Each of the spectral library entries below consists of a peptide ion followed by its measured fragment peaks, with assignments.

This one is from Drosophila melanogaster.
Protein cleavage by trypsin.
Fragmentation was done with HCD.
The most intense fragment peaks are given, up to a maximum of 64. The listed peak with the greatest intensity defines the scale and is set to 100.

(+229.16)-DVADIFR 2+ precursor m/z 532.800
> 103.055 3
> 103.636 3
> 106.115 4
> 106.117 4
> 106.120 4
> 112.087 8 immonium R-17
> 115.087 4
> 116.071 13
> 120.081 70 immonium F
> 120.737 5
> 136.076 3
> 138.601 4
> 142.166 3
> 146.229 3
> 158.045 3
> 158.093 27 y1-17
> 160.744 4
> 165.553 3
> 171.113 5 int. VA
> 175.119 75 y1
> 187.072 8 int. AD
> 187.108 3
> 188.069 6
> 188.160 4
> 188.650 3
> 190.098 22
> 201.123 6 int. DI-28
> 213.780 17
> 215.103 4
> 215.140 3
> 224.516 3
> 229.118 3 int. DI
> 230.170 20 intact tag
> 233.165 9 int. IF-28
> 233.312 3
> 248.181 6
> 261.160 3 int. IF
> 262.155 4
> 273.212 10
> 280.165 3
> 286.140 19 int. VAD
> 300.156 3 int. ADI
> 305.161 28 y2-17
> 322.187 12 y2
> 331.812 3
> 332.171 3
> 345.197 38 b1
> 410.465 3
> 416.271 10 a2
> 418.243 4 y3-17
> 435.271 47 y3
> 444.266 20 b2
> 445.255 3
> 487.308 4 a3
> 515.303 15 b3
> 558.345 5
> 575.279 3
> 602.787 4
> 630.330 100 b4
> 715.420 3 a5
> 720.405 22 y6
> 743.416 5 b5
> 906.469 4
> 1087.103 3
Match confidence: very strong, 99%

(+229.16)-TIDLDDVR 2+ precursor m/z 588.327
> 101.071 2
> 106.098 1
> 112.087 5 immonium R-17
> 115.087 3
> 116.071 7
> 120.081 2
> 136.076 2
> 142.098 9
> 157.109 2 y1-18
> 158.092 16 y1-17
> 173.150 3
> 175.119 50 y1
> 176.160 5
> 183.113 1
> 185.129 2
> 186.153 3
> 187.108 4
> 187.144 3
> 188.160 7
> 201.123 6 int. ID-28
> 211.144 1
> 213.416 2
> 213.426 4
> 213.432 4
> 214.155 2
> 215.139 3
> 229.119 8 int. ID
> 230.170 49 intact tag
> 230.177 4
> 231.061 2 int. DD
> 239.150 3
> 243.165 2
> 248.181 3
> 256.177 2 y2-18
> 257.161 15 y2-17
> 274.187 100 y2
> 287.192 4
> 303.223 9 a1
> 312.155 2
> 315.259 4
> 329.239 2
> 331.217 18 b1
> 343.254 3
> 344.146 5 int. DLD
> 372.188 2 y3-17
> 376.276 3
> 389.214 6 y3
> 400.276 3
> 416.307 4 a2
> 430.306 2
> 444.302 6 b2
> 458.300 3
> 459.172 3 int. DLDD
> 487.344 3
> 559.329 26 b3
> 600.300 2 y5-17
> 617.326 6 y5
> 672.415 4 b4
> 787.440 9 b5
> 830.482 1
> 902.468 8 b6
> 1000.495 2
> 1018.521 2
> 1038.443 1
Match confidence: very strong, 99%

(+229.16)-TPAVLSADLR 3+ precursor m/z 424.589
> 110.071 3
> 112.087 4 immonium R-17
> 115.087 3
> 116.071 4
> 120.081 3
> 136.076 5
> 141.066 1 int. SA-18
> 141.102 1 int. PA-28
> 152.115 1
> 156.113 6
> 157.109 1 y1-18
> 158.093 11 y1-17
> 159.077 6 int. SA
> 169.098 3 int. PA
> 173.129 4 int. LS-28
> 173.150 3
> 175.119 33 y1
> 176.160 3
> 183.113 3 int. LS-18
> 185.165 2
> 187.072 1 int. AD
> 200.642 10
> 201.124 11 int. LS
> 214.639 2
> 227.861 1
> 229.119 3 int. DL
> 230.170 13 intact tag
> 248.182 2
> 253.166 2
> 254.150 2
> 271.177 13 y2-17
> 274.104 12 int. SAD
> 287.192 6
> 288.203 100 y2
> 303.223 9 a1
> 313.208 3
> 331.218 51 b1
> 343.255 1
> 366.270 2
> 368.194 2
> 384.245 9
> 386.204 3 y3-17
> 387.188 2 int. LSAD
> 403.230 8 y3
> 410.260 2 b2-18
> 427.287 2
> 428.272 2 b2
> 453.303 1
> 455.283 2
> 471.314 29 a3
> 474.268 7 y4
> 481.299 2 b3-18
> 492.266 1
> 499.309 100 b3
> 543.288 2 y5-18
> 544.273 1 y5-17
> 561.300 38 y5
> 570.383 22 a4
> 571.285 1
> 598.378 41 b4
> 656.374 3 y6-18
> 674.384 15 y6
> 711.463 1 b5
> 773.452 2 y7
Match confidence: very strong, 99%

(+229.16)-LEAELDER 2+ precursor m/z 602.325
> 102.056 7 immonium E
> 104.124 4
> 106.101 7
> 106.104 5
> 107.648 4
> 110.072 9
> 111.334 4
> 112.087 11 immonium R-17
> 114.137 4
> 116.071 8
> 120.081 11
> 120.714 5
> 120.720 8
> 136.076 9
> 138.580 6
> 138.583 6
> 143.118 10
> 146.568 5
> 154.061 4
> 158.092 14 y1-17
> 160.722 6
> 166.061 5
> 167.093 8
> 167.309 5
> 175.119 59 y1
> 176.160 8
> 187.144 9
> 188.160 10
> 188.627 5
> 192.669 4
> 194.340 4
> 211.947 5
> 213.746 29
> 220.468 5
> 226.118 6
> 230.170 100 intact tag
> 238.057 4
> 240.098 7
> 243.113 4
> 261.804 4
> 262.151 5
> 271.623 8
> 286.151 6 y2-18
> 301.263 4
> 304.161 24 y2
> 315.259 23 a1
> 343.254 48 b1
> 358.161 5 int. ELD
> 376.276 14
> 424.413 5
> 433.215 7
> 456.339 6
> 472.298 13 b2
> 473.329 5
> 530.330 6
> 543.333 9 b3
> 586.223 5
> 616.351 9
> 640.132 5
> 672.376 5 b4
> 687.388 16
> 787.422 5
> 927.983 6
> 1108.194 6
Match confidence: very strong, 98%